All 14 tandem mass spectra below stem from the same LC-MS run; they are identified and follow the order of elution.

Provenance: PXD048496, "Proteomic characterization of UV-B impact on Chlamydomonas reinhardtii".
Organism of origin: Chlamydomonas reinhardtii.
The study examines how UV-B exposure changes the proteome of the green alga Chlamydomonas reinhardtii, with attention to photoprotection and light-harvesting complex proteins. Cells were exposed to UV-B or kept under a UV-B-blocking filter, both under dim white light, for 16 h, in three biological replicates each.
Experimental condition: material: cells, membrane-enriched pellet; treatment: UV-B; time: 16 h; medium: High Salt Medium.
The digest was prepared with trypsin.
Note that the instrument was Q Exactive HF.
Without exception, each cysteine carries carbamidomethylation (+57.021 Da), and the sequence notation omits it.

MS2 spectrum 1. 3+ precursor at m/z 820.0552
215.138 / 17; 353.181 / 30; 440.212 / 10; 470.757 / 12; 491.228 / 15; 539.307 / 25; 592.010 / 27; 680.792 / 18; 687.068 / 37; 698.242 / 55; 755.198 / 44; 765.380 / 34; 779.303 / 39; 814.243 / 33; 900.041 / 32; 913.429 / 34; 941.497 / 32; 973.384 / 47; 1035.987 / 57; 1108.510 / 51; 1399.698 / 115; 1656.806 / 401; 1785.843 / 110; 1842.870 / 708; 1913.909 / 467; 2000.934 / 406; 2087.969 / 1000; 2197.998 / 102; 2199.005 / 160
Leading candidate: ELQSSAGEGAESSGVEGQAQPQRR
Match confidence: 90%
Theoretical neutral mass: 2457.1480 Da; From protein: Rhodanese domain-containing protein (CHLRE_09g416850v5, A0A2K3DG19); Neutral mass: 2457.144 Da
Peak identities: 470.757 y8^2 | 1399.698 y13 | 1656.806 y16 | 1785.843 y17 | 1842.870 y18 | 1913.909 y19 | 2000.934 y20 | 2087.969 y21 | 1108.510 y22^2 | 539.307 y4-NH3 | 913.429 y18-NH3^2 | 1035.987 y21-NH3^2 | 2197.998 y22-H2O | 2199.005 y22-NH3 | 353.181 b3-H2O | 440.212 b4-H2O | 215.138 a2

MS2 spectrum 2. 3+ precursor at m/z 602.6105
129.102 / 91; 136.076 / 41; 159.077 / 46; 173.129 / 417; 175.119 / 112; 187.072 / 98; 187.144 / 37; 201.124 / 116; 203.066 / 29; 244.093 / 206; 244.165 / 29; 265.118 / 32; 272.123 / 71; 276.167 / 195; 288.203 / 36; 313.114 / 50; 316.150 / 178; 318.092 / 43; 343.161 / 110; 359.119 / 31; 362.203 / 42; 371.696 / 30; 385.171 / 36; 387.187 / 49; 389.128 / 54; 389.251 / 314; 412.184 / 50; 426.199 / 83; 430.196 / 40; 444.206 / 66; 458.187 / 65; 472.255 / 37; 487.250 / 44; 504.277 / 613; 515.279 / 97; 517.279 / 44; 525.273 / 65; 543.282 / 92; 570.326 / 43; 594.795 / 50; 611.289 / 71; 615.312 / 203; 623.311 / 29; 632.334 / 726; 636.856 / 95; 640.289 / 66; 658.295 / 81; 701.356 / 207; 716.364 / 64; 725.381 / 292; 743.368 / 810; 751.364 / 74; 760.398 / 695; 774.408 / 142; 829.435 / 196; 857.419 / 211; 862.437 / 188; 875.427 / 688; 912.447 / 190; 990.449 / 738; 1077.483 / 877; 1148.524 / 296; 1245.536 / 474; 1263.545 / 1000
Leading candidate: SIDAGVDASDDQQDITR
Match confidence: 99%
Theoretical neutral mass: 1804.8075 Da; Neutral mass: 1804.810 Da
Peak identities: 175.119 y1 | 276.167 y2 | 389.251 y3 | 504.277 y4 | 632.334 y5 | 760.398 y6 | 875.427 y7 | 990.449 y8 | 1077.483 y9 | 1148.524 y10 | 1263.545 y11 | 201.124 b2 | 316.150 b3 | 387.187 b4 | 444.206 b5 | 543.282 b6 | 487.250 y4-NH3 | 615.312 y5-NH3 | 743.368 y6-NH3 | 371.696 y6-H2O^2 | 857.419 y7-H2O | 1245.536 y11-H2O | 426.199 b5-H2O | 525.273 b6-H2O | 640.289 b7-H2O | 173.129 a2 | 515.279 a6 | 159.077 internal AS | 187.072 internal DA | 203.066 internal SD | 244.093 internal DQ | 272.123 internal GVD | 318.092 internal SDD | 343.161 internal DAGV | 359.119 internal DDQ | 389.128 internal DASD

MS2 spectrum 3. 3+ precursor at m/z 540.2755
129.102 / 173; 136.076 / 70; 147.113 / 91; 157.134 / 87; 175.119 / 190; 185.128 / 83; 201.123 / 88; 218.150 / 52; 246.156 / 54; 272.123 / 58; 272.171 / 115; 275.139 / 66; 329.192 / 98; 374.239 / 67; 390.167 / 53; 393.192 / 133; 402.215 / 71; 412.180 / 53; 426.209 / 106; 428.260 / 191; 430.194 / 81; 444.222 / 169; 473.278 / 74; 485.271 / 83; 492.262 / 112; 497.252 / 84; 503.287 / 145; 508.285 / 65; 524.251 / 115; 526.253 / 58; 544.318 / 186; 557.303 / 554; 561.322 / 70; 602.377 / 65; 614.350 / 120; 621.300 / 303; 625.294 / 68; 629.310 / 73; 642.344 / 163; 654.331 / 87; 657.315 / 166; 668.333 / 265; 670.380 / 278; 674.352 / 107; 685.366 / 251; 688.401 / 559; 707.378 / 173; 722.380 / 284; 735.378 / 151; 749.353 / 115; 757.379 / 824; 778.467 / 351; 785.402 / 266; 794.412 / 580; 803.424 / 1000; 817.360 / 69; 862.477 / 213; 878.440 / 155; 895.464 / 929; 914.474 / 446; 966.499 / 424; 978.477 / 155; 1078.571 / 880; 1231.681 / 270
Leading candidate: KVAEDVDLQEVAM(+15.99)R
Match confidence: 90%
Theoretical neutral mass: 1617.8032 Da; From protein: AAA+ ATPase domain-containing protein (CHLRE_17g720050v5, A8J6C7); Neutral mass: 1617.805 Da
Peak identities: 175.119 y1 | 393.192 y3 | 492.262 y4 | 621.300 y5 | 749.353 y6 | 642.344 b6 | 757.379 b7 | 329.192 y3-CH4SO | 428.260 y4-CH4SO | 557.303 y5-CH4SO | 685.366 y6-CH4SO | 526.253 b5-NH3 | 614.350 a6

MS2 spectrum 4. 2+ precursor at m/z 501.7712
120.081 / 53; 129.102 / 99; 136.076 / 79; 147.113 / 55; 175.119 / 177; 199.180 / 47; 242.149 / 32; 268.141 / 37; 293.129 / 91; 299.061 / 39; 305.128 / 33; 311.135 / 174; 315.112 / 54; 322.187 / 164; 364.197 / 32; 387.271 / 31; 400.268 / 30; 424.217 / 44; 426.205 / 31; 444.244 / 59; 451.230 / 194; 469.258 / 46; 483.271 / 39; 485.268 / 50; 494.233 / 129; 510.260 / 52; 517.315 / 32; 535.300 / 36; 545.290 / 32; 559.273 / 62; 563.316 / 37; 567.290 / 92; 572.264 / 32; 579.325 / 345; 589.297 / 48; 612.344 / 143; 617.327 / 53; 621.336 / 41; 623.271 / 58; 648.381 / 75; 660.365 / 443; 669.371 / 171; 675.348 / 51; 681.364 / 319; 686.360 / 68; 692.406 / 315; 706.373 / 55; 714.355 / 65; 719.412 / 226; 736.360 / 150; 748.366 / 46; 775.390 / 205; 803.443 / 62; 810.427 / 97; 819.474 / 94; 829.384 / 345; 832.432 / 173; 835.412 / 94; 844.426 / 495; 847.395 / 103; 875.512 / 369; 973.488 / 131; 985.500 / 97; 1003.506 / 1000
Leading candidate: (-17.03)-QAQLKEFR
Match confidence: 99%
Theoretical neutral mass: 1001.5294 Da; From protein: Plant heme peroxidase family profile domain-containing protein (CHLRE_05g233900v5, A8JG56); Neutral mass: 1001.528 Da
Peak identities: 175.119 y1 | 322.187 y2 | 451.230 y3 | 579.325 y4 | 692.406 y5 | 311.135 b3 | 424.217 b4 | 803.443 y6-NH3 | 120.081 F immonium

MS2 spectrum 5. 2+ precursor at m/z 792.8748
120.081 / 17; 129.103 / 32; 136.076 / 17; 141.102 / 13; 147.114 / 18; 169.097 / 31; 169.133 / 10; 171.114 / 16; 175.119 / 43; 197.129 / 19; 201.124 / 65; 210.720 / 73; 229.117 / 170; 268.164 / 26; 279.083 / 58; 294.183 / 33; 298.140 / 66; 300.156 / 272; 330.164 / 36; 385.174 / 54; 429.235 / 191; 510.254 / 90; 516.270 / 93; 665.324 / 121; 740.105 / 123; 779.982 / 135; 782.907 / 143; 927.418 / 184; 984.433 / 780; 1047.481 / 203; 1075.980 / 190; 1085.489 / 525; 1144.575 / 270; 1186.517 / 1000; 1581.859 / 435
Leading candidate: DLAVTTGGSGSESEFK
Match confidence: 99%
Theoretical neutral mass: 1583.7315 Da; From protein: WD repeat-containing protein 75 second beta-propeller domain-containing protein (CHLRE_04g215350v5, A0A2K3DTS3); Neutral mass: 1583.735 Da
Peak identities: 147.114 y1 | 294.183 y2 | 510.254 y4 | 927.418 y9 | 984.433 y10 | 1085.489 y11 | 1186.517 y12 | 229.117 b2 | 300.156 b3 | 129.103 y1-H2O | 201.124 a2 | 171.114 internal AV | 120.081 F immonium

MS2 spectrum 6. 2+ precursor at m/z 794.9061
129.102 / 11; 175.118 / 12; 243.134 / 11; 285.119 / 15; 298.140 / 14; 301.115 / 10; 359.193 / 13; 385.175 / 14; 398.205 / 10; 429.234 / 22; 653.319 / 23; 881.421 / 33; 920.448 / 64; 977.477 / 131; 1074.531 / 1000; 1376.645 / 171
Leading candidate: LVSGSAPGGGAAAFAAER
Match confidence: 90%
Theoretical neutral mass: 1587.8005 Da; From protein: DNA-directed RNA polymerase subunit beta (CHLRE_07g322176v5, A0A2K3DJ39); Neutral mass: 1587.798 Da
Peak identities: 175.118 y1 | 920.448 y10 | 977.477 y11 | 1074.531 y12 | 1376.645 y16

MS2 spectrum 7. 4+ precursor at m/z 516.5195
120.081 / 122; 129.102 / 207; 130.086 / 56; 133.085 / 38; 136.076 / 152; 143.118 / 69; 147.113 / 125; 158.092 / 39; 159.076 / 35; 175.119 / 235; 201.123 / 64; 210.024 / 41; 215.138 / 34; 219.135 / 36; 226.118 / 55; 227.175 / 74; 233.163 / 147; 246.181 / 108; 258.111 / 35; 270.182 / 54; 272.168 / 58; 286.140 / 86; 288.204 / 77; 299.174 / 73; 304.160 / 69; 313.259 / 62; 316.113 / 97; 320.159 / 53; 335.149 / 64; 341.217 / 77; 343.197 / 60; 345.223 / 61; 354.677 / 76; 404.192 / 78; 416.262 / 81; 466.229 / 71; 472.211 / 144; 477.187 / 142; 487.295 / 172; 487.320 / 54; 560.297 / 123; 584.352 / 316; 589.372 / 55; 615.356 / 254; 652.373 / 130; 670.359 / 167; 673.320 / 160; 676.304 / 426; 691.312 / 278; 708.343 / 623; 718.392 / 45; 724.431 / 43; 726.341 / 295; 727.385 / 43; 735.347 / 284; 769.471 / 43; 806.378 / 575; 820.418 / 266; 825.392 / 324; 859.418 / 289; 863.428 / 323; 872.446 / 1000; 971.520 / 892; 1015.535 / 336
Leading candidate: VATHNANVDAVVGYYKDVK
Match confidence: 90%
Theoretical neutral mass: 2062.0484 Da; From protein: adenylate kinase (CHLRE_12g494850v5, A8JDN2); Neutral mass: 2062.049 Da
Peak identities: 147.113 y1 | 246.181 y2 | 652.373 y5 | 872.446 y7 | 971.520 y8 | 708.343 b7 | 354.677 b7^2 | 129.102 y1-H2O | 130.086 y1-NH3 | 343.197 y3-H2O | 691.312 b7-NH3 | 143.118 a2 | 270.182 internal AVV | 286.140 internal VDA | 320.159 internal VGY | 136.076 Y immonium
Probable co-eluting peptide: GTTKPFSTLQAAVAR/3 at m/z 516.62, with 159.076 b2 | 175.119 y1 | 345.223 y3 | 416.262 y4 | 615.356 y6 | 820.418 b8

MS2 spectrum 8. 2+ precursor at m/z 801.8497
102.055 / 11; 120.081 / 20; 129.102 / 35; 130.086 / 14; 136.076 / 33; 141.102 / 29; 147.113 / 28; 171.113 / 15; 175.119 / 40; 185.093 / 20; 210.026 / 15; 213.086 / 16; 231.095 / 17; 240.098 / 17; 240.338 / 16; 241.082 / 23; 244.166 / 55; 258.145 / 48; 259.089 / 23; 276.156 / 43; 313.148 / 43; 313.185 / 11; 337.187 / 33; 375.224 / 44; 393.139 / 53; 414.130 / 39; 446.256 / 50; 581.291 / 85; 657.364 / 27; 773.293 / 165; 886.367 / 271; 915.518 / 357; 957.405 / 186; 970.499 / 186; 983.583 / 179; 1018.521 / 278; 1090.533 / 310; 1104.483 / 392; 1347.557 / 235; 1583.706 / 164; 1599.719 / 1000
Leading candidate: APSGADFALGCDYMK
Match confidence: 99%
Theoretical neutral mass: 1601.6854 Da; From protein: Uncharacterized protein (CHLRE_14g616700v5, A0A2K3CXM6); Neutral mass: 1601.685 Da
Peak identities: 147.113 y1 | 773.293 y6 | 886.367 y7 | 957.405 y8 | 1104.483 y9 | 1347.557 y12 | 313.148 b4 | 129.102 y1-H2O | 130.086 y1-NH3 | 141.102 a2 | 120.081 F immonium | 136.076 Y immonium

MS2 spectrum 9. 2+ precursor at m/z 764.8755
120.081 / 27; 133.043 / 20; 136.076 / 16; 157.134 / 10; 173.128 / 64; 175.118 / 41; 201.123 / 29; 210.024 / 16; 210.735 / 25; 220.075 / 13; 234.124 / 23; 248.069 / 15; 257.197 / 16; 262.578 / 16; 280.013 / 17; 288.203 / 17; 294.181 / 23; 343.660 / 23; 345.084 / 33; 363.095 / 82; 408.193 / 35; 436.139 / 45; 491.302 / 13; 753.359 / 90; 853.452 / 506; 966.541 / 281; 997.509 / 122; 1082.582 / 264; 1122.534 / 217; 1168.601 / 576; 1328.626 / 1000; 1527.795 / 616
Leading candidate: TVCSDLSPFYLAR
Match confidence: 90%
Theoretical neutral mass: 1527.7392 Da; Neutral mass: 1527.736 Da
Peak identities: 175.118 y1 | 853.452 y7 | 966.541 y8 | 1168.601 y10 | 1328.626 y11 | 201.123 b2 | 173.128 a2 | 220.075 internal CS-CO | 248.069 internal CS | 345.084 internal CSD-H2O | 363.095 internal CSD | 408.193 internal PFY | 120.081 F immonium | 133.043 C(cam) immonium | 136.076 Y immonium

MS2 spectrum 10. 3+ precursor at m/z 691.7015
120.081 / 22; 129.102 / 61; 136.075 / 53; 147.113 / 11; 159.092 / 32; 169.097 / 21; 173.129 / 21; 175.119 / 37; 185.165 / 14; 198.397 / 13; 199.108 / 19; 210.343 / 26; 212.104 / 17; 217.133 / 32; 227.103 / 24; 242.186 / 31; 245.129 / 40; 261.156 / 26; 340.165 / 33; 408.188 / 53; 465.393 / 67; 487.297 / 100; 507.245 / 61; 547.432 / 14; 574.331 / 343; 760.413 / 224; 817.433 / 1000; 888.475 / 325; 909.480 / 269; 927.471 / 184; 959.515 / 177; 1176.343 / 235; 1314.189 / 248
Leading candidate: LKPFYPEPAAAAGWSLQAR
Match confidence: 90%
Theoretical neutral mass: 2072.0843 Da; From protein: Uncharacterized protein (CHLRE_02g079800v5, A0A2K3E0I6); Neutral mass: 2072.083 Da
Peak identities: 175.119 y1 | 487.297 y4 | 574.331 y5 | 760.413 y6 | 817.433 y7 | 888.475 y8 | 959.515 y9 | 242.186 b2 | 169.097 internal PA | 199.108 internal PE-CO | 217.133 internal PF-CO | 227.103 internal PE | 245.129 internal PF | 120.081 F immonium | 136.075 Y immonium | 159.092 W immonium

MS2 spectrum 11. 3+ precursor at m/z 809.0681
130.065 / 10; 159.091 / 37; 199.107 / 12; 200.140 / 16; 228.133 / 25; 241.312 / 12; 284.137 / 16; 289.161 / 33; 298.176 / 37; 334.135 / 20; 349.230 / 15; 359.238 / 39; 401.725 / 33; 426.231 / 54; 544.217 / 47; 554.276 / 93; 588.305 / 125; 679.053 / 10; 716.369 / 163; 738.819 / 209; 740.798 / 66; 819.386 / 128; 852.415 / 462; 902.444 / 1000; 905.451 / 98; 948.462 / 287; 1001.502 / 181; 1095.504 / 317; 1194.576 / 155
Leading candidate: NLSTHLADPWSTTVWQNDLAR
Match confidence: 90%
Theoretical neutral mass: 2424.1822 Da; From protein: Chlorophyll a-b binding protein, chloroplastic (LhcI-1, Q75VZ0); Neutral mass: 2424.182 Da
Peak identities: 359.238 y3 | 588.305 y5 | 716.369 y6 | 902.444 y7 | 1001.502 y8 | 228.133 b2 | 852.415 b8 | 200.140 a2 | 284.137 internal PW | 159.091 W immonium

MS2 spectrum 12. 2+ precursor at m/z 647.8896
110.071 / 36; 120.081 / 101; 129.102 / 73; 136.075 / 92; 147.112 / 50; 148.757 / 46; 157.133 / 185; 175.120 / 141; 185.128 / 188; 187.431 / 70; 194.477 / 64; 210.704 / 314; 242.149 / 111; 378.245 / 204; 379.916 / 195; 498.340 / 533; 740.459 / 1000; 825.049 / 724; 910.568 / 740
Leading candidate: ALEAGILEPLLR
Match confidence: 90%
Theoretical neutral mass: 1293.7656 Da; From protein: Uncharacterized protein (CHLRE_03g180151v5, A8IDF2); Neutral mass: 1293.765 Da
Peak identities: 175.120 y1 | 498.340 y4 | 740.459 y6 | 910.568 y8 | 185.128 b2 | 157.133 a2 | 242.149 internal AGI

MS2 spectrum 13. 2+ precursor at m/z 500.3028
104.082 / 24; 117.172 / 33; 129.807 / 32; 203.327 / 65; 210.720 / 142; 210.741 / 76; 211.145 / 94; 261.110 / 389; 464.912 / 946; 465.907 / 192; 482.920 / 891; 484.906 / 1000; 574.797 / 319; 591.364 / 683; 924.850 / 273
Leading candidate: LPTPFGLVR
Match confidence: 90%
Theoretical neutral mass: 998.5913 Da; From protein: NADPH:adrenodoxin oxidoreductase, mitochondrial (CHLRE_13g562550v5, A0A2K3CZ17); Neutral mass: 998.591 Da
Peak identities: 591.364 y5 | 211.145 b2

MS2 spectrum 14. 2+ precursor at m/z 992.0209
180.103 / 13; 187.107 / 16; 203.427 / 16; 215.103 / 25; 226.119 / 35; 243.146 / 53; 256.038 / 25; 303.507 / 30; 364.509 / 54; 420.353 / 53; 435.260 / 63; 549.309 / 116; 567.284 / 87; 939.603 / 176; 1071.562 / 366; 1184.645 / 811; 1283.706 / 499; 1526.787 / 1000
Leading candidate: DVNKQDVLFFIDNIFR
Match confidence: 90%
Theoretical neutral mass: 1982.0262 Da; Neutral mass: 1982.027 Da
Peak identities: 549.309 y4 | 1071.562 y8 | 1184.645 y9 | 1283.706 y10 | 1526.787 y12 | 215.103 b2 | 567.284 b5-H2O | 187.107 a2 | 243.146 internal NK